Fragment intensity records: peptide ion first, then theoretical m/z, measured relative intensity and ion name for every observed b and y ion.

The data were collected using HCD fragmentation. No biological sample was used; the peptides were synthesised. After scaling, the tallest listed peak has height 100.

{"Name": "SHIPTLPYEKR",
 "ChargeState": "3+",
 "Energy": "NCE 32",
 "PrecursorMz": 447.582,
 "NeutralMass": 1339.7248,
 "msms": [[152.111, 1, "y2++"], [175.119, 15, "y1"], [225.098, 68, "b2"], [268.645, 1, "b5++"], [298.164, 1, "y4++"], [303.214, 23, "y2"], [338.182, 83, "b3"], [346.690, 50, "y5++"], [403.232, 3, "y6++"], [432.257, 18, "y3"], [435.235, 2, "b4"], [453.756, 1, "y7++"], [502.282, 11, "y8++"], [536.283, 23, "b5"], [558.824, 1, "y9++"], [595.320, 39, "y4"], [649.367, 6, "b6"], [692.373, 100, "y5"], [805.457, 7, "y6"], [906.504, 7, "y7"], [1003.557, 2, "y8"]]}

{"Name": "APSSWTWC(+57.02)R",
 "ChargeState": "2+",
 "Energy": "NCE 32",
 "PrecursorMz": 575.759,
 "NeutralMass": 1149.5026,
 "msms": [[169.097, 22, "b2"], [175.119, 8, "y1"], [256.129, 7, "b3"], [335.150, 8, "y2"], [343.161, 3, "b4"], [404.682, 2, "y5++"], [521.229, 20, "y3"], [529.241, 1, "b5"], [540.240, 44, "y8++"], [622.277, 52, "y4"], [630.288, 1, "b6"], [808.356, 35, "y5"], [895.388, 52, "y6"], [982.420, 100, "y7"], [1079.473, 8, "y8"]]}

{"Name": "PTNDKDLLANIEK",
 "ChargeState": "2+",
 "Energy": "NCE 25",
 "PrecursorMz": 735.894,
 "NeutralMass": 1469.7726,
 "msms": [[147.113, 31, "y1"], [199.108, 24, "b2"], [276.155, 66, "y2"], [313.151, 9, "b3"], [389.239, 33, "y3"], [428.178, 77, "b4"], [503.282, 49, "y4"], [541.777, 27, "b10++"], [556.273, 50, "b5"], [574.320, 59, "y5"], [598.320, 17, "b11++"], [636.843, 80, "y11++"], [662.841, 41, "b12++"], [671.299, 39, "b6"], [687.367, 100, "y12++"], [784.384, 28, "b7"], [800.488, 43, "y7"], [897.468, 47, "b8"], [915.515, 78, "y8"], [968.505, 31, "b9"], [1043.609, 55, "y9"], [1082.548, 29, "b10"], [1158.636, 21, "y10"], [1195.632, 52, "b11"], [1272.679, 21, "y11"], [1324.674, 24, "b12"]]}

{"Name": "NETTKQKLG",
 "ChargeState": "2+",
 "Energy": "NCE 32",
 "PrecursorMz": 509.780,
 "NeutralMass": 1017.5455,
 "msms": [[189.123, 100, "y2"], [244.093, 63, "b2"], [317.218, 44, "y3"], [388.237, 33, "y7++"], [445.277, 18, "y4"], [452.759, 84, "y8++"], [472.264, 33, "b8++"], [573.372, 19, "y5"], [674.420, 47, "y6"], [702.342, 23, "b6"], [775.467, 55, "y7"], [904.510, 24, "y8"]]}

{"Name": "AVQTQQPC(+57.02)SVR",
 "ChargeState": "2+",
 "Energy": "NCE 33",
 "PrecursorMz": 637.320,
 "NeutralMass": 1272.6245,
 "msms": [[171.113, 21, "b2"], [175.119, 10, "y1"], [274.187, 4, "y2"], [299.171, 20, "b3"], [309.655, 4, "y5++"], [361.219, 8, "y3"], [373.684, 1, "y6++"], [400.219, 8, "b4"], [437.714, 1, "y7++"], [488.237, 1, "y8++"], [521.250, 4, "y4"], [528.278, 4, "b5"], [552.267, 3, "y9++"], [601.801, 1, "y10++"], [618.303, 100, "y5"], [656.336, 3, "b6"], [746.361, 34, "y6"], [874.420, 24, "y7"], [975.468, 41, "y8"], [1103.526, 13, "y9"]]}

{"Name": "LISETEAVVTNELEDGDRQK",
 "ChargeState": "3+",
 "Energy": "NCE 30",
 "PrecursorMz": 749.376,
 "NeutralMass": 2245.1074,
 "msms": [[147.113, 7, "y1"], [227.175, 41, "b2"], [314.207, 9, "b3"], [431.272, 9, "y3"], [603.321, 15, "y5"], [652.807, 7, "y11++"], [702.342, 18, "y12++"], [718.348, 11, "y6"], [744.377, 3, "b7"], [751.876, 12, "y13++"], [787.394, 23, "y14++"], [847.390, 9, "y7"], [851.916, 18, "y15++"], [902.440, 29, "y16++"], [960.474, 9, "y8"], [966.961, 11, "y17++"], [1010.477, 100, "y18++"], [1067.019, 6, "y19++"], [1089.517, 5, "y9"], [1203.560, 9, "y10"], [1304.608, 22, "y11"], [1403.676, 21, "y12"], [1502.745, 5, "y13"], [1573.782, 3, "y14"]]}

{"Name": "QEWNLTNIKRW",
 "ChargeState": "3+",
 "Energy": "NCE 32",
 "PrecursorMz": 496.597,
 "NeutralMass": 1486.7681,
 "msms": [[205.097, 5, "y1"], [245.150, 2, "y3++"], [258.108, 12, "b2"], [301.692, 10, "y4++"], [358.714, 20, "y5++"], [361.198, 27, "y2"], [409.238, 65, "y6++"], [444.188, 3, "b3"], [465.780, 53, "y7++"], [489.293, 72, "y3"], [522.801, 78, "y8++"], [558.231, 4, "b4"], [602.377, 50, "y4"], [615.841, 39, "y9++"], [642.346, 8, "b10++"], [680.362, 5, "y10++"], [716.420, 100, "y5"], [817.468, 94, "y6"], [930.552, 25, "y7"], [1044.595, 16, "y8"]]}

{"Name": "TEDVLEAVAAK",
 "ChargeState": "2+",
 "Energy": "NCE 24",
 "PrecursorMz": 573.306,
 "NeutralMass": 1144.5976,
 "msms": [[147.113, 20, "y1"], [218.150, 6, "y2"], [231.098, 67, "b2"], [289.187, 11, "y3"], [346.124, 51, "b3"], [388.255, 5, "y4"], [445.193, 22, "b4"], [459.293, 13, "y5"], [558.277, 8, "b5"], [588.335, 36, "y6"], [701.419, 64, "y7"], [800.488, 20, "y8"], [915.515, 100, "y9"]]}

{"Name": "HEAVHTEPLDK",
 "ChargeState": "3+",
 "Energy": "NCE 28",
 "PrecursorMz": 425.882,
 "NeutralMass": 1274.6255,
 "msms": [[147.113, 48, "y1"], [262.140, 25, "y2"], [267.109, 24, "b2"], [287.640, 55, "b5++"], [338.164, 15, "b6++"], [402.685, 39, "b7++"], [420.217, 100, "y7++"], [437.214, 47, "b4"], [451.212, 27, "b8++"], [472.277, 50, "y4"], [505.269, 10, "y9++"], [507.754, 14, "b9++"], [565.267, 45, "b10++"], [569.791, 9, "y10++"], [574.273, 22, "b5"], [702.367, 26, "y6"], [804.363, 9, "b7"]]}

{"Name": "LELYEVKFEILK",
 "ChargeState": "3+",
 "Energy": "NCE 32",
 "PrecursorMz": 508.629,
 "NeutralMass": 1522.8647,
 "msms": [[147.113, 37, "y1"], [187.144, 1, "y3++"], [243.134, 77, "b2"], [260.197, 17, "y2"], [356.218, 7, "b3"], [373.281, 8, "y3"], [389.247, 6, "y6++"], [438.781, 11, "y7++"], [503.303, 15, "y8++"], [584.834, 64, "y9++"], [641.376, 100, "y10++"], [648.324, 3, "b5"], [649.392, 30, "y5"], [705.898, 63, "y11++"], [777.487, 27, "y6"], [876.555, 20, "y7"], [1005.598, 22, "y8"], [1022.556, 7, "b8"], [1151.598, 5, "b9"], [1168.661, 8, "y9"], [1264.682, 2, "b10"]]}

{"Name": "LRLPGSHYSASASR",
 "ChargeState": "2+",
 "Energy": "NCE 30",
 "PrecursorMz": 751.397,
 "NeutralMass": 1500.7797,
 "msms": [[175.119, 69, "y1"], [270.192, 45, "b2"], [383.277, 28, "b3"], [541.791, 10, "b10++"], [560.263, 78, "y11++"], [578.289, 10, "y6"], [616.805, 44, "y12++"], [741.353, 13, "y7"], [878.411, 15, "y8"], [1022.465, 12, "y10"], [1119.518, 100, "y11"], [1232.602, 61, "y12"], [1327.675, 26, "b13"]]}

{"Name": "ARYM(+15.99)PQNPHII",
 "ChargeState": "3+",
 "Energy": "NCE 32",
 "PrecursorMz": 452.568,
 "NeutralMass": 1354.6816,
 "msms": [[132.102, 6, "y1"], [196.108, 2, "b3++"], [228.146, 19, "b2"], [240.152, 1, "y4++"], [245.186, 6, "y2"], [269.626, 14, "b4++"], [318.152, 2, "b5++"], [382.245, 27, "y3"], [391.209, 67, "b3"], [409.730, 2, "y7++"], [439.203, 3, "b7++"], [479.298, 22, "y4"], [538.244, 100, "b4"], [593.341, 6, "y5"], [721.399, 1, "y6"], [763.356, 6, "b6"], [818.452, 7, "y7"], [877.398, 6, "b7"]]}

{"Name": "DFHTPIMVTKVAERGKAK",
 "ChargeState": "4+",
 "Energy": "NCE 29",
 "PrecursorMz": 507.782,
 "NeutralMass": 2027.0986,
 "msms": [[147.113, 63, "y1"], [218.150, 12, "y2"], [263.103, 10, "b2"], [299.635, 7, "b5++"], [363.224, 9, "y10+++"], [396.247, 13, "y11+++"], [400.162, 19, "b3"], [429.761, 28, "y8++"], [439.927, 17, "y12+++"], [493.809, 29, "y9++"], [509.973, 33, "y14+++"], [543.655, 34, "y15+++"], [544.333, 100, "y10++"], [589.342, 25, "y16+++"], [593.867, 77, "y11++"], [628.005, 11, "b17+++"], [659.387, 63, "y12++"], [688.410, 15, "y6"], [711.346, 34, "b6"], [715.929, 8, "y13++"], [759.447, 8, "y7"], [764.456, 11, "y14++"], [842.387, 15, "b7"]]}

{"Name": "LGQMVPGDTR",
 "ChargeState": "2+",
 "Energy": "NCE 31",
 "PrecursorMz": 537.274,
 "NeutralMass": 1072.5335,
 "msms": [[171.113, 4, "b2"], [175.119, 2, "y1"], [273.138, 6, "y5++"], [276.167, 31, "y2"], [299.171, 27, "b3"], [322.672, 1, "y6++"], [391.194, 1, "y3"], [430.212, 9, "b4"], [448.215, 2, "y4"], [452.221, 1, "y8++"], [529.280, 6, "b5"], [545.268, 100, "y5"], [626.333, 1, "b6"], [644.336, 24, "y6"], [775.377, 26, "y7"], [903.435, 2, "y8"], [960.457, 15, "y9"]]}